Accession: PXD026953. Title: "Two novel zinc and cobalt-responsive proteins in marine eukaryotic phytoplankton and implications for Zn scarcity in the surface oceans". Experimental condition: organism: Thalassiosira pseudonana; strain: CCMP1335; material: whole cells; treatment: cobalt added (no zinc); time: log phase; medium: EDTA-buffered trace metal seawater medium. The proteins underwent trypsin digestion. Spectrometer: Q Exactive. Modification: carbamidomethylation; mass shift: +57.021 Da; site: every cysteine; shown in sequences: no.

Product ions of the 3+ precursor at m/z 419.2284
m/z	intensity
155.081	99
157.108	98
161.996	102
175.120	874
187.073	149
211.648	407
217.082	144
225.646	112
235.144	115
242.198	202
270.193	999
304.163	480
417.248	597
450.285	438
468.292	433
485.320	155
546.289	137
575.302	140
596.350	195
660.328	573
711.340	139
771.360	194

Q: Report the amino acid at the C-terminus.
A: R (arginine).

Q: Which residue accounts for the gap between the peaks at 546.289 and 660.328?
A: A residue mass of 114.043, that of asparagine (N), matches the observed gap of 114.039.

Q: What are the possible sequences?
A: RLPTQNEIER
Posterior probability: 0.99

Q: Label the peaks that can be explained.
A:
y(1)	175.120
y(2)	304.163
y(3)	417.248
y(4)	546.289
y(5)	660.328
b(2)	270.193
b(4)	468.292
b(5)	596.350
y(1)-H2O	157.108
y(6)-NH3	771.360
b(4)-H2O	450.285
b(4)-H2O²⁺	225.646
a(2)	242.198

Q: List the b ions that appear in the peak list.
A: b2, b4 and b5.

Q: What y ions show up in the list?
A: y1, y2, y3, y4 and y5.

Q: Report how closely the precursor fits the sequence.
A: We calculate m/z 419.2300, so the error is -3.7 ppm.

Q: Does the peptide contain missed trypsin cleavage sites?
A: The number of missed sites is 1: after R1.